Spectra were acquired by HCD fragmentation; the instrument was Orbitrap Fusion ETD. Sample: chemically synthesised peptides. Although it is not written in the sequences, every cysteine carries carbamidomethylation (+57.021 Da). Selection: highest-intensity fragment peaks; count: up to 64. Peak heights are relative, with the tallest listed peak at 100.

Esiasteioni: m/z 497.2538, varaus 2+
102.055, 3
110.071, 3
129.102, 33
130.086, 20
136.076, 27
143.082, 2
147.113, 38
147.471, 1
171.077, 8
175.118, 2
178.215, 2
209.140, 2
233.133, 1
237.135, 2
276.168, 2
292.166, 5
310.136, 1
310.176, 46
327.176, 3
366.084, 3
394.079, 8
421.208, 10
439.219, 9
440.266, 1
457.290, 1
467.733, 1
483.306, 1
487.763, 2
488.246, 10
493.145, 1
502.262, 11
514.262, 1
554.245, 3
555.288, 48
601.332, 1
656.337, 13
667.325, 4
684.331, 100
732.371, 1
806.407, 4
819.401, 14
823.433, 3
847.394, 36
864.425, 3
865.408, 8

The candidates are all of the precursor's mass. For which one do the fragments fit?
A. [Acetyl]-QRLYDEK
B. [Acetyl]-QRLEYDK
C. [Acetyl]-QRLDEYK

Selected: C, [Acetyl]-QRLDEYK. b and y ion matches: 8 for A, 9 for B and 12 for C.

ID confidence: 0.90
What each peak is: 102.055 [imm E]; 129.102 [y1-H2O]; 130.086 [y1-NH3]; 136.076 [imm Y]; 143.082 [a1]; 147.113 [y1]; 171.077 [b1]; 292.166 [y2-H2O]; 310.176 [y2]; 327.176 [b2]; 421.208 [y3-H2O]; 439.219 [y3]; 440.266 [b3]; 488.246 [precursor-H2O 2+]; 514.262 [RLDE internal]; 554.245 [y4]; 555.288 [b4]; 656.337 [a5]; 667.325 [y5]; 684.331 [b5]; 806.407 [y6-NH3]; 819.401 [a6]; 823.433 [y6]; 847.394 [b6]